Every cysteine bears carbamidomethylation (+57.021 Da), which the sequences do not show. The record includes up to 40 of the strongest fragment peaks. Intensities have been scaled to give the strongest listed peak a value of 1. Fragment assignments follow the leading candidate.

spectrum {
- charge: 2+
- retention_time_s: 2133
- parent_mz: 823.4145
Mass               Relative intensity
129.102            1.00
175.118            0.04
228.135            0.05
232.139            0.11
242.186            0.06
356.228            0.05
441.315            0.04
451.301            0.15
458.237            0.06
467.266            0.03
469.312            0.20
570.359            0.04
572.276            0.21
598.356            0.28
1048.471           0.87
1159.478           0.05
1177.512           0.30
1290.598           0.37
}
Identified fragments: 175.118 y1 +R, 232.139 y2 +G, 458.237 y4 +PE, 572.276 y5 +N, 1048.471 y9, 1177.512 y10 +E, 1290.598 y11 +L, 228.135 b3 +GGL, 356.228 b4 +K, 469.312 b5 +L, 598.356 b6 +E, 451.301 b5-H2O, 441.315 a5, 570.359 a6, 242.186 internal LK
Best candidate: GGLKLEPYTDNPEGR
Conf.: 99%
PTMs: none
Mass error: +2.2 ppm
Matched intensity: 72%
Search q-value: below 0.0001
Neutral mass: 1644.814 Da
Order not fixed by the main ion series: G1-L3, P7-D10, P12-E13

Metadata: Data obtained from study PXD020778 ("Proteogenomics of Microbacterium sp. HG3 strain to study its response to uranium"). Sample source (organism): Microbacterium sp. Protein digestion was performed with trypsin. Analysis was carried out on Q Exactive HF.